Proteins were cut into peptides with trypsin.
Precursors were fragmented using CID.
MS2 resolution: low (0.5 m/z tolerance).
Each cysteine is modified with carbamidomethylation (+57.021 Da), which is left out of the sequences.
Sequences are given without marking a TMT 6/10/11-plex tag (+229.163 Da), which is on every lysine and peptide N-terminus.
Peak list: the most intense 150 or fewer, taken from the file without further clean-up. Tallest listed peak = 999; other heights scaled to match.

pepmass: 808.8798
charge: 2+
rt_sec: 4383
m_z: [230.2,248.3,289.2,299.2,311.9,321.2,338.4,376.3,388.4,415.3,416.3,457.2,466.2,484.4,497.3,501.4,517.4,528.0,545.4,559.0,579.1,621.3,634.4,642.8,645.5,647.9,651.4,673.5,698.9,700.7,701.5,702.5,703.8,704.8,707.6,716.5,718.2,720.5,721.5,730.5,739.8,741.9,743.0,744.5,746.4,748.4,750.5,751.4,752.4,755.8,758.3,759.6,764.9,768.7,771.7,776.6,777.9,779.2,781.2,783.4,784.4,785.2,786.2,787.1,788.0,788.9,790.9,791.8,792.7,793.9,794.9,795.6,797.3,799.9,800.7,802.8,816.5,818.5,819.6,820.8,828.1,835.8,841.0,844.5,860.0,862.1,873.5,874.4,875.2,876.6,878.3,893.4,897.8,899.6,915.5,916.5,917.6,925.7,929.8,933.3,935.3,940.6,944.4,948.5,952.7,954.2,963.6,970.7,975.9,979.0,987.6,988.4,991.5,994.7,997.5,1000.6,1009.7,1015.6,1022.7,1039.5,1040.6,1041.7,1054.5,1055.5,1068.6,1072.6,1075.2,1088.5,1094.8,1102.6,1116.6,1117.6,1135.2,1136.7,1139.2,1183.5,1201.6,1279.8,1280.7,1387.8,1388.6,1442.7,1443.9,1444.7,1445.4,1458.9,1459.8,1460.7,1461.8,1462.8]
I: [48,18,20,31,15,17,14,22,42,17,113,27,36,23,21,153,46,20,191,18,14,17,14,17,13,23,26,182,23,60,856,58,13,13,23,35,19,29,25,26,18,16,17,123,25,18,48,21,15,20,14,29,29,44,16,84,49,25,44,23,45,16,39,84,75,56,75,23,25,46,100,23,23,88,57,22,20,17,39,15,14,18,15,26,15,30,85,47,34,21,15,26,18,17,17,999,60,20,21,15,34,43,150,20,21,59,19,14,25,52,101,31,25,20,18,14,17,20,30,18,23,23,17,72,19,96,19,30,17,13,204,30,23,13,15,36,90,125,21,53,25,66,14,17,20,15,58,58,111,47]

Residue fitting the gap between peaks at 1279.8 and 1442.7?
Subtraction gives 162.9, which matches the residue mass of tyrosine (Y) (163.1).

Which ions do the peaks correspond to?
y(3) 501.4, y(5) 701.5, y(7) 873.5, y(8) 944.4, y(9) 1072.6, y(10) 1201.6, b(1) 416.3, b(2) 545.4, b(3) 673.5, b(4) 744.5, b(6) 916.5, b(7) 987.6, b(8) 1116.6, b(9) 1279.8, b(10) 1442.7, y(3)-NH3 484.4, y(9)-NH3 1055.5, y(10)-H2O 1183.5, b(5)-NH3 784.4, a(1) 388.4, a(2) 517.4, a(4) 716.5, prec-H2O 2+ 799.9, y(5) isotope 702.5, b(5)-NH3 isotope 785.2, y(7) isotope 874.4, b(6) isotope 917.6, b(8) isotope 1117.6, b(9) isotope 1280.7, b(10) isotope 1443.9

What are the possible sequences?
WEQAGDAEYYR (confident)

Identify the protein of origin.
H-2 class I histocompatibility antigen, K-D alpha chain (H2-K1, P01902), residues 168 to 178; number of other genes with the same peptide: 2.

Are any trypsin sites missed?
No missed cleavages.